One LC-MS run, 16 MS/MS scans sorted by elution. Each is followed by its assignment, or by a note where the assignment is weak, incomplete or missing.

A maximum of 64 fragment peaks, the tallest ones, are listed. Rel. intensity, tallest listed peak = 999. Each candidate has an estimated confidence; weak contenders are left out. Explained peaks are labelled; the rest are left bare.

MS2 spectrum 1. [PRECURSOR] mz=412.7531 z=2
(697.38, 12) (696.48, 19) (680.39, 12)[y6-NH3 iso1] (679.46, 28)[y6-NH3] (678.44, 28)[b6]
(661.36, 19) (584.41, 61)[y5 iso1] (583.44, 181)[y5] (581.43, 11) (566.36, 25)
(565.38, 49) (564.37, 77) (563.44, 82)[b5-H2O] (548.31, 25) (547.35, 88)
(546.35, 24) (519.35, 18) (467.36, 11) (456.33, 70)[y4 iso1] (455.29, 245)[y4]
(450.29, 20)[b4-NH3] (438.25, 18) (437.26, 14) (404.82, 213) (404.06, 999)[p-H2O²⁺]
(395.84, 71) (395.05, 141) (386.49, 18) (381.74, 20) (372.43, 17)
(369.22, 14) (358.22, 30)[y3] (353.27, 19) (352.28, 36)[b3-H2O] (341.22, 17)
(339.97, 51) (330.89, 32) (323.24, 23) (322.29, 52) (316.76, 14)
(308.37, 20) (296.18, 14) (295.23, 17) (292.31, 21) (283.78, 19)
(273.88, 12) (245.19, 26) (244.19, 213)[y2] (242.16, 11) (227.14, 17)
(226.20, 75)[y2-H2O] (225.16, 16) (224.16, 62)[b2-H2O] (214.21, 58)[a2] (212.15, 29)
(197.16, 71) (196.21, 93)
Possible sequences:
1. QIKPNPK (prob. 95%)
Formula: C37H65N11O10
Bonds covered: 5 of 6
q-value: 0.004
Measured neutral mass: 823.492 Da

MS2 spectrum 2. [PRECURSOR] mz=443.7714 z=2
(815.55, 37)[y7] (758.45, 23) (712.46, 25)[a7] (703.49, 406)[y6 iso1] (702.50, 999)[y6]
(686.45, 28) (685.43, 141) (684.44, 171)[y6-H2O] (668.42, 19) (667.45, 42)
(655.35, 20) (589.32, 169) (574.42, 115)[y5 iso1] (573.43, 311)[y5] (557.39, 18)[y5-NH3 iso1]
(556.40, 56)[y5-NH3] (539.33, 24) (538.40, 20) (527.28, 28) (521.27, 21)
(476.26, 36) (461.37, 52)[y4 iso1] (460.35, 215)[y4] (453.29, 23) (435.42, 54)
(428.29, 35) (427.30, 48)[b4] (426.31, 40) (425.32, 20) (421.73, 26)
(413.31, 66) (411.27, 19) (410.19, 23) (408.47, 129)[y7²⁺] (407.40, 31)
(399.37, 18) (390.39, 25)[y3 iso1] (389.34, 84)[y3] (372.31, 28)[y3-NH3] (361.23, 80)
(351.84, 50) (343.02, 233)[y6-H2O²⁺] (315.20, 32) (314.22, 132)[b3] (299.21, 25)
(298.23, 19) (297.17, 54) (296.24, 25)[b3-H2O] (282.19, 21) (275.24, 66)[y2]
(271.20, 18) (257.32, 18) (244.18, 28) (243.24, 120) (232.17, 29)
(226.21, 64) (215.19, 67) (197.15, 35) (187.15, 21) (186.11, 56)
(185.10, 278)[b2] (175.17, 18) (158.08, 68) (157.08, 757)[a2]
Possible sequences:
1. AIELANKK (prob. 95%)
Formula: C39H71N11O12
Bonds covered: 6 of 7
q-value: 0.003
Measured neutral mass: 885.528 Da

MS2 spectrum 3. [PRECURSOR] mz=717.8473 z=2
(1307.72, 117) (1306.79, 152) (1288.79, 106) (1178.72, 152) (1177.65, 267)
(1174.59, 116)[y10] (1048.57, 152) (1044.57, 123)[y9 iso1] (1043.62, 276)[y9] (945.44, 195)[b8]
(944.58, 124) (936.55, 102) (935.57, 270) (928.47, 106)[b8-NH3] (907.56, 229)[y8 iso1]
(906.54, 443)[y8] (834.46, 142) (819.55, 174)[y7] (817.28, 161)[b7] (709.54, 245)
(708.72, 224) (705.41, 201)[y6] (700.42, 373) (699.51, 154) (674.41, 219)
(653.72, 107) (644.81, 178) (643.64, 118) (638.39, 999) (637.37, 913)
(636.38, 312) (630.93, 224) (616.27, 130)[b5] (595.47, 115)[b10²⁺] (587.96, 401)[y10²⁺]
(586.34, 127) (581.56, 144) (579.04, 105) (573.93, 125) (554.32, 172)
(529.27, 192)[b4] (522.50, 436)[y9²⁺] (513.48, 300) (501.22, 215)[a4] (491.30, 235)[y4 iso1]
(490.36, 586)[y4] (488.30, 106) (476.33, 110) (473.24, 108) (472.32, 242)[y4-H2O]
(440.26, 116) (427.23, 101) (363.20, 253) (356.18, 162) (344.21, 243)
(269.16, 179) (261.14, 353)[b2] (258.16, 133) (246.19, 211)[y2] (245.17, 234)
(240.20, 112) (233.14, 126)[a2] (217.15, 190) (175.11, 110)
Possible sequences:
1. MEMHSNSKPFVK (prob. 99%)
Formula: C62H99N17O18S2
Bonds covered: 8 of 11
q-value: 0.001
Measured neutral mass: 1433.680 Da

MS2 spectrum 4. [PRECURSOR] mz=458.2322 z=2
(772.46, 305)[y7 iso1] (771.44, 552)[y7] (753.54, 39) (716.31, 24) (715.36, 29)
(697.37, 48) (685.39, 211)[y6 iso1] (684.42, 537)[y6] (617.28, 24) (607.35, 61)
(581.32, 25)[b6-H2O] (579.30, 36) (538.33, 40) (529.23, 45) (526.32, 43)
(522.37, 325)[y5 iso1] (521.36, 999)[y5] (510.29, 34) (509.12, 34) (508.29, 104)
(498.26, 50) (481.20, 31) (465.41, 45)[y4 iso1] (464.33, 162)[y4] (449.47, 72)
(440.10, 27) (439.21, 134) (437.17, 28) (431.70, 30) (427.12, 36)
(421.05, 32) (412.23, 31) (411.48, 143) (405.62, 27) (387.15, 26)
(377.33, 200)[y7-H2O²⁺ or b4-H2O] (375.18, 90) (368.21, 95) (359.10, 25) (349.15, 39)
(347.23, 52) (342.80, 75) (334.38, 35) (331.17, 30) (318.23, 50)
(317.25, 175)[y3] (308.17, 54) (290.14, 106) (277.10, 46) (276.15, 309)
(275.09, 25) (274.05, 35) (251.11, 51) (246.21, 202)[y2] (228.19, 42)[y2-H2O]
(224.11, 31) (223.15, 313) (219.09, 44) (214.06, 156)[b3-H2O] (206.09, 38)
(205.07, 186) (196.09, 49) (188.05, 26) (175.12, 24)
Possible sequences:
1. GSSYGFAVK (prob. 98%)
Formula: C42H62N10O13
Bonds covered: 6 of 8
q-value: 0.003
Measured neutral mass: 914.450 Da

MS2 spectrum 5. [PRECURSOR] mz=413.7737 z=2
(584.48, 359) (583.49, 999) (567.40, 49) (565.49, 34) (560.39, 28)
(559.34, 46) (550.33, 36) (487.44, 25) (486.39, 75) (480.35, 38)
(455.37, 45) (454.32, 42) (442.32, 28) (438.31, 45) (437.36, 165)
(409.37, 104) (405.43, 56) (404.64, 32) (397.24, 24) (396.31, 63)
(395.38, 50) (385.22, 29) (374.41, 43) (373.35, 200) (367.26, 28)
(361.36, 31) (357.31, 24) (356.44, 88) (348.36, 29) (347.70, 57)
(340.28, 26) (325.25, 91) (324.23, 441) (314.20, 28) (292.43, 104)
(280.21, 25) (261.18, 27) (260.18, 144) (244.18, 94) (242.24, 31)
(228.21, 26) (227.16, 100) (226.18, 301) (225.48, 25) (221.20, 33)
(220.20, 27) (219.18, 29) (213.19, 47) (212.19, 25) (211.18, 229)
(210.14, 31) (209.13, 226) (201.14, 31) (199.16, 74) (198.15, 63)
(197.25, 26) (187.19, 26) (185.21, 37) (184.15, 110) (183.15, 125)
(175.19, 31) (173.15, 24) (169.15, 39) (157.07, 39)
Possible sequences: no peptide assigned
Measured neutral mass: 825.533 Da

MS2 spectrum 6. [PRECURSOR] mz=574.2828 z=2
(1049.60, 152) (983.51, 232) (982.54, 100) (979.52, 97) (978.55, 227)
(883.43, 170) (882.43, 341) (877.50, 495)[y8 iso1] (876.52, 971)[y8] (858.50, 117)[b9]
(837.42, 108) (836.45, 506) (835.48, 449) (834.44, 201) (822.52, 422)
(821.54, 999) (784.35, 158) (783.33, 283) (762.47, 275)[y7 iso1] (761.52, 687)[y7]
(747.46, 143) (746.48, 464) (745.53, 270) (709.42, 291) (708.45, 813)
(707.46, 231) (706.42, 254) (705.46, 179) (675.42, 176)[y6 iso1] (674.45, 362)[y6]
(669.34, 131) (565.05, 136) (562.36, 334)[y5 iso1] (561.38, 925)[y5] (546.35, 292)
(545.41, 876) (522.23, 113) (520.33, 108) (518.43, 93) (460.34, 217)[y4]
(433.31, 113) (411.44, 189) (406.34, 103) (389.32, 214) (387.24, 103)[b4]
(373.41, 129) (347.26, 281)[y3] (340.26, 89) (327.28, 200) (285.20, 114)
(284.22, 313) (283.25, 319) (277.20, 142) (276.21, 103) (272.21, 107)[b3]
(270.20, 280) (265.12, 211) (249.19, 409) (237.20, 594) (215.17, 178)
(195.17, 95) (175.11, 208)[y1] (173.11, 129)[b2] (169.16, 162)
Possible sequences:
1. GDVDSITIGDR (prob. 99%)
Formula: C46H78N14O20
Bonds covered: 9 of 10
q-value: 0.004
Measured neutral mass: 1146.551 Da

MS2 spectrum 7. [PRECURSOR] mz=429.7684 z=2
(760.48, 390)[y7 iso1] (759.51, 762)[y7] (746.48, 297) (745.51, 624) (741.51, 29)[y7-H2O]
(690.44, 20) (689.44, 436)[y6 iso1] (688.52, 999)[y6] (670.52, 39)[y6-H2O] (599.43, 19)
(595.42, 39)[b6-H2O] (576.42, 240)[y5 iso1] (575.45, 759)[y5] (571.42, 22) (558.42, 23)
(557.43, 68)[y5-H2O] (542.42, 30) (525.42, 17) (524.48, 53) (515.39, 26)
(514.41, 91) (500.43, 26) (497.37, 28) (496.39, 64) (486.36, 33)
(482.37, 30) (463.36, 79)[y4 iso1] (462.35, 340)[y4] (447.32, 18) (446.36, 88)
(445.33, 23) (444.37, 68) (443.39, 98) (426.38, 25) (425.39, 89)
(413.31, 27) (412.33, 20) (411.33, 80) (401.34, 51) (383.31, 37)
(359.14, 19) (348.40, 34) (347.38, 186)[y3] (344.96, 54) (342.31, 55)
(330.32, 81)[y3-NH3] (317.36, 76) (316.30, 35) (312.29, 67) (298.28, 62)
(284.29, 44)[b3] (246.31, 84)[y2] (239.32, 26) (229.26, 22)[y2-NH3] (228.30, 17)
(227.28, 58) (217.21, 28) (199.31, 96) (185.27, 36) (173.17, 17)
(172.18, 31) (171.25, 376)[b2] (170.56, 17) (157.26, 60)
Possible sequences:
1. VAIIDTVK (prob. 95%)
Formula: C39H71N9O12
Bonds covered: 6 of 7
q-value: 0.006
Measured neutral mass: 857.522 Da

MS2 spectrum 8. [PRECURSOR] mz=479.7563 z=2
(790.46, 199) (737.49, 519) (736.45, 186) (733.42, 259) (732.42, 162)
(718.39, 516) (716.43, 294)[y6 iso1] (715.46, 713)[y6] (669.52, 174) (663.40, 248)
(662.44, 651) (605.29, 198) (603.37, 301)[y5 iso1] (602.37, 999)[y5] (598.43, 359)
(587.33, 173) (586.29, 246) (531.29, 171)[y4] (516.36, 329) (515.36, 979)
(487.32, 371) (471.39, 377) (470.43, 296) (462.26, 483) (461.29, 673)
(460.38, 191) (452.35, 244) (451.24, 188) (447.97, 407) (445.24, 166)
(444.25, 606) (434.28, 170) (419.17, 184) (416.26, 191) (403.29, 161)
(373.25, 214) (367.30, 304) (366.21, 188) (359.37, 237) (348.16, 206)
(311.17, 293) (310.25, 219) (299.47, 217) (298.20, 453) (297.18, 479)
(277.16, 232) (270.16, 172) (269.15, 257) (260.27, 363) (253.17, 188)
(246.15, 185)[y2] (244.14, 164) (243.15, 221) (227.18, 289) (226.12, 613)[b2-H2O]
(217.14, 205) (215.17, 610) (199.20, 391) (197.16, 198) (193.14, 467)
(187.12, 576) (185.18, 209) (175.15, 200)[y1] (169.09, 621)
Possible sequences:
1. DQLAERAR (prob. 35%)
2. EDQAAIRR (prob. 15%)
3. none of these (prob. 50%)
Another sequence also explains some of the peaks.
Measured neutral mass: 957.498 Da

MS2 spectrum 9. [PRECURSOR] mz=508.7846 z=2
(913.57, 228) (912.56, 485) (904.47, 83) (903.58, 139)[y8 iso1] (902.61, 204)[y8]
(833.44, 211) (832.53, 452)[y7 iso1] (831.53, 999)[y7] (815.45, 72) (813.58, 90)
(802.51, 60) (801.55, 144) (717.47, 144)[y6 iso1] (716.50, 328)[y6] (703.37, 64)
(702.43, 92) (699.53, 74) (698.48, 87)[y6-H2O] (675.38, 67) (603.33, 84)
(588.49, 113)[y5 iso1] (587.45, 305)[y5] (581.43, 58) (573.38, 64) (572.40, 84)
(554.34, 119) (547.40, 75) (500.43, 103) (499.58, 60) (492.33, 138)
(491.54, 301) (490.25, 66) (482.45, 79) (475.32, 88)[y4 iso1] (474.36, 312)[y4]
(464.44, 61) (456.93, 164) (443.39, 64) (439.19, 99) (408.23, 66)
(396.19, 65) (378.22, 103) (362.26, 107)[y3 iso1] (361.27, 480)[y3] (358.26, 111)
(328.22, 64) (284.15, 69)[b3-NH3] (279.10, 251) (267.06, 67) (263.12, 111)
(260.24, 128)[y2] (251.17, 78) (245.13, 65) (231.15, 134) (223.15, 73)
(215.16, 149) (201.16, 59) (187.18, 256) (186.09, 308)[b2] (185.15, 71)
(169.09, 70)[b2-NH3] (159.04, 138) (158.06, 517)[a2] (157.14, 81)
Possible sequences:
1. NADELITLK (prob. 99%)
Formula: C44H77N11O16
Bonds covered: 7 of 8
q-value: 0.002
Measured neutral mass: 1015.555 Da

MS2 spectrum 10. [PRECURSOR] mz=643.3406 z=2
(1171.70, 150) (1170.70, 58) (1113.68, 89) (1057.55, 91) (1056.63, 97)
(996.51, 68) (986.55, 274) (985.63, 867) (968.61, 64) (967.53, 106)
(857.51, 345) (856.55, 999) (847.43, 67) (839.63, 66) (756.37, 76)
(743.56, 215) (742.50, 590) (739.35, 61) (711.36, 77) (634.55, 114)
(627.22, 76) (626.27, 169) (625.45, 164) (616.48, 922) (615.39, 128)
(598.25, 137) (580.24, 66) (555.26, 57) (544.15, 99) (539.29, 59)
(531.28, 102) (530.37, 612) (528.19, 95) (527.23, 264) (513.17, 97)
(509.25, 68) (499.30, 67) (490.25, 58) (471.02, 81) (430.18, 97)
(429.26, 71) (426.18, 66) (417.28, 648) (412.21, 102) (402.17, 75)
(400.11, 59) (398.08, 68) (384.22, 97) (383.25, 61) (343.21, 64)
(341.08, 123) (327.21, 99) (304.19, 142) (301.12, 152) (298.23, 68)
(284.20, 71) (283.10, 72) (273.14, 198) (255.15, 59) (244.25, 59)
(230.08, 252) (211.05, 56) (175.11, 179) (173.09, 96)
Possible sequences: none found
Measured neutral mass: 1284.667 Da

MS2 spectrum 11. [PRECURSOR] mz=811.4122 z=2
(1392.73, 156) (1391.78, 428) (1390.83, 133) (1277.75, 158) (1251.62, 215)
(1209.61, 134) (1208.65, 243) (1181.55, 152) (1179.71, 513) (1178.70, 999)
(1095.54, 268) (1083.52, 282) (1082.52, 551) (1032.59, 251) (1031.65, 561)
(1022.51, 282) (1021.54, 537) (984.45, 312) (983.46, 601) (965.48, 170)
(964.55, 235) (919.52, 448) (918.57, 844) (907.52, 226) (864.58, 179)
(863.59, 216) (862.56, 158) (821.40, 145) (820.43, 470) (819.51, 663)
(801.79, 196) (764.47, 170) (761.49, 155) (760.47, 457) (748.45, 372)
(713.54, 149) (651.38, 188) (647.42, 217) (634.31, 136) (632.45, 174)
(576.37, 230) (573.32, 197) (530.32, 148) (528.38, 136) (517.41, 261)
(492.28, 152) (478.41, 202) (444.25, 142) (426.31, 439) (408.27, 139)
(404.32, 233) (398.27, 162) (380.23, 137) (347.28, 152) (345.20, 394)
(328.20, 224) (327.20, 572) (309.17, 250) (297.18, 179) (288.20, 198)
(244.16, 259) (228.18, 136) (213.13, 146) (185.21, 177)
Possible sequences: unknown
Measured neutral mass: 1620.810 Da

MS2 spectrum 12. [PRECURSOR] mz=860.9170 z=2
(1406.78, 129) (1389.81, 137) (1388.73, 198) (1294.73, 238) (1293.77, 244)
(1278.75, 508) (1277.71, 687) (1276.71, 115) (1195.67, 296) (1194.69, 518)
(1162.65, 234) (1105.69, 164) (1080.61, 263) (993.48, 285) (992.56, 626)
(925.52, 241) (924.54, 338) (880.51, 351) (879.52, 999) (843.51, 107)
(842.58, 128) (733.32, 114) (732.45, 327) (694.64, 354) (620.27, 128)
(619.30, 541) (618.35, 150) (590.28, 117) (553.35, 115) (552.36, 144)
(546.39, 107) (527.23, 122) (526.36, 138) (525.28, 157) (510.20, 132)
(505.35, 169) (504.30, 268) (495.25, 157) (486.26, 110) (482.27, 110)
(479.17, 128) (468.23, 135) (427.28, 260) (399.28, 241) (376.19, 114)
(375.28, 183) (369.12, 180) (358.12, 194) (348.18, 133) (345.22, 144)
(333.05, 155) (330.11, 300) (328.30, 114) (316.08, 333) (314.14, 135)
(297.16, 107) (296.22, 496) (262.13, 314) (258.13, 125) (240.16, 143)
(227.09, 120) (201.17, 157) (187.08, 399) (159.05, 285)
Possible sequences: unassigned
Measured neutral mass: 1719.819 Da

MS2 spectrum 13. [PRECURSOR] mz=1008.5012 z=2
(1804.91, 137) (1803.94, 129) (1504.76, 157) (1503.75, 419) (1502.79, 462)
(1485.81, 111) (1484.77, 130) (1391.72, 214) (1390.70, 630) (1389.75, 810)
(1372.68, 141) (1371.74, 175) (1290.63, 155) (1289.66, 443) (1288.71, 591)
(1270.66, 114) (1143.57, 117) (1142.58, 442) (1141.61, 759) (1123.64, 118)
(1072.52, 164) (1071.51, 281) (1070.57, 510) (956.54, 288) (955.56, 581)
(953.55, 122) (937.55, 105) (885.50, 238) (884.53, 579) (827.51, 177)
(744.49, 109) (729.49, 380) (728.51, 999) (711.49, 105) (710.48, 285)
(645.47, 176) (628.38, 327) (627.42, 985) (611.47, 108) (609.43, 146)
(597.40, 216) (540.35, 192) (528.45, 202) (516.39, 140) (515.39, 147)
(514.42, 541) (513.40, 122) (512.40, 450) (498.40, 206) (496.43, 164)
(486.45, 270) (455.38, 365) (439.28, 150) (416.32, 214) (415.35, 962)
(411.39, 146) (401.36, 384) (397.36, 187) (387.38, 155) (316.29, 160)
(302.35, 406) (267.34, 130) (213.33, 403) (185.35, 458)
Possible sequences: no peptide assigned
Measured neutral mass: 2014.988 Da

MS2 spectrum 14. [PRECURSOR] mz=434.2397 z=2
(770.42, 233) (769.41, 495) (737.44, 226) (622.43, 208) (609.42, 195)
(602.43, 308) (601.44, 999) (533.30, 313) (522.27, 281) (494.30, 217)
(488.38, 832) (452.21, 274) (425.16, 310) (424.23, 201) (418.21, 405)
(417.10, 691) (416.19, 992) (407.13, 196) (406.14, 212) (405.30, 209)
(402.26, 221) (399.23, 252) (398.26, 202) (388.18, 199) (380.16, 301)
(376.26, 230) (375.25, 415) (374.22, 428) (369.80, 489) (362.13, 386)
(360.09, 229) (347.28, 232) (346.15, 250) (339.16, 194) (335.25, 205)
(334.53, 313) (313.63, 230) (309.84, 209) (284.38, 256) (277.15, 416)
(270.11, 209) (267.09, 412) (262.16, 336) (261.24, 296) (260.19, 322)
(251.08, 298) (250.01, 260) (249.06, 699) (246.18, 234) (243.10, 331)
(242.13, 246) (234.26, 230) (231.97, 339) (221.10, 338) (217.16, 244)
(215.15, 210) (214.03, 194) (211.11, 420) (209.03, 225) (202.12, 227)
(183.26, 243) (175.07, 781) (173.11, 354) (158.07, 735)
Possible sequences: no confident match
Measured neutral mass: 866.465 Da

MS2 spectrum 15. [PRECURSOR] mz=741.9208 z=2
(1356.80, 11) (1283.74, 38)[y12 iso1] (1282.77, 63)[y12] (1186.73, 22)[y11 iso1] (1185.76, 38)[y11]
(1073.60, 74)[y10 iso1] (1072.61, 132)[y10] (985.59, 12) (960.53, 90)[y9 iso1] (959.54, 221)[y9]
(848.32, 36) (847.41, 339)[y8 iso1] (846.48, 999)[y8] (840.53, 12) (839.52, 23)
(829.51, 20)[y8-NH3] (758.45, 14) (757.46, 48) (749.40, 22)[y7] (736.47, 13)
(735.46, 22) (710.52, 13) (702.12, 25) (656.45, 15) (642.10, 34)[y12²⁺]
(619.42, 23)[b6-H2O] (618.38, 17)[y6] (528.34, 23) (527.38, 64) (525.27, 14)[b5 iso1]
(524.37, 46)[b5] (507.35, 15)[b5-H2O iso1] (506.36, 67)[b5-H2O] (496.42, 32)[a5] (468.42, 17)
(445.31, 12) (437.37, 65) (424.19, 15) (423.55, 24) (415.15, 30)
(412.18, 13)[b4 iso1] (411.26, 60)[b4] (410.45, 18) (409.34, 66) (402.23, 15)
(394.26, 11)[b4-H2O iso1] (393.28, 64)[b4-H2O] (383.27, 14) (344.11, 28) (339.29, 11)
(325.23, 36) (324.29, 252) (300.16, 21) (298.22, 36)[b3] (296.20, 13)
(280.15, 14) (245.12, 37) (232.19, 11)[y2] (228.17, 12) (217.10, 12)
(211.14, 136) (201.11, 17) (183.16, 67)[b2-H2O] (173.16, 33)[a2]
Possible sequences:
1. SLPLLIPMSEVAGR (prob. 99%)
Formula: C66H115N17O19S
Bonds covered: 8 of 13
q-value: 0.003
Measured neutral mass: 1481.827 Da

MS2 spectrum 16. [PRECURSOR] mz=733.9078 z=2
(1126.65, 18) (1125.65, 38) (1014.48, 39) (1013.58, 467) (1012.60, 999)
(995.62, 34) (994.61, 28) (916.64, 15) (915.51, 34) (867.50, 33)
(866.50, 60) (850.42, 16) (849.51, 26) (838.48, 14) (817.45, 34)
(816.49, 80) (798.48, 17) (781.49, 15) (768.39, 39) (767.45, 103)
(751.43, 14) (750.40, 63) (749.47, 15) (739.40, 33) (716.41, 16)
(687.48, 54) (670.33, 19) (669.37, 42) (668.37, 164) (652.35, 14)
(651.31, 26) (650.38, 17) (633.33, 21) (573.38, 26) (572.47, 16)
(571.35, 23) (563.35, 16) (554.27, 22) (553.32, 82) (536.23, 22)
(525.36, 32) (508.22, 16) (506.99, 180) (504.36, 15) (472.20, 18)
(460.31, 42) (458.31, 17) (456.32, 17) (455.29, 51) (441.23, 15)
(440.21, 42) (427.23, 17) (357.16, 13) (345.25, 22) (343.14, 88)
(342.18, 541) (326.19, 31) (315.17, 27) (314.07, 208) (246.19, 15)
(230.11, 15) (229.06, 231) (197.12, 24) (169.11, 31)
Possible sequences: no peptide assigned
Measured neutral mass: 1465.801 Da

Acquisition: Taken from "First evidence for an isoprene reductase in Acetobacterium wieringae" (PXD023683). Pooled cell aggregates bead-beaten, 30 kDa filter washed, FASP with DTT/iodoacetamide and trypsin; nanoLC C18 30 min gradient, Orbitrap Fusion Lumos positive ESI data-dependent acquisition, label-free. Recorded for this sample: organism: enrichment culture (Acetobacterium wieringae and Comamonas sp.); material: cells; medium: H2/bicarbonate minimal medium; treatment: isoprene; time: 10 days. Proteins were subjected to digestion with trypsin. How were the spectra acquired? On Orbitrap Fusion Lumos, using HCD. MS2 resolution: low (0.5 m/z tolerance).